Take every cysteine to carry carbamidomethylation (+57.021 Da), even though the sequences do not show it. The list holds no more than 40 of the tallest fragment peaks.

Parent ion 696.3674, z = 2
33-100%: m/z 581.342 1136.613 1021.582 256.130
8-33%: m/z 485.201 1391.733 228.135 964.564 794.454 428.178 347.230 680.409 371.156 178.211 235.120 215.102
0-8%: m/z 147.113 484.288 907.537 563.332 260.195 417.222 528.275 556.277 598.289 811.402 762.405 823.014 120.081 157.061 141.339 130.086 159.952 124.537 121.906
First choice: [Formyl]-GAVDGGLNVPHSIK
Confidence: high
Molecular formula: C60H98N18O20
Calculated mass: 1390.7205 Da
Mass error: -0.2 ppm
Explained intensity: 92%
Cleavages seen: 12 of 13
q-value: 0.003
Peak labels:
147.113 y1+
260.195 y2+
347.230 y3+
484.288 y4+
581.342 y5+
680.409 y6+
794.454 y7+
907.537 y8+
964.564 y9+
1021.582 y10+
1136.613 y11+
157.061 b2+
256.130 b3+
371.156 b4+
428.178 b5+
485.201 b6+
598.289 b7+
811.402 b9+
130.086 y1-NH3+
563.332 y5-H2O+
228.135 a3+
1391.733 p+
215.102 VD internal
235.120 PH internal

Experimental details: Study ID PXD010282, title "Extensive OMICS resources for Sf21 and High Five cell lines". Species listed for the study: Spodoptera frugiperda and Trichoplusia ni. Proteolysis was carried out with trypsin. Multiply charged fragments may be listed at their singly charged m/z, since the data were charge-deconvoluted.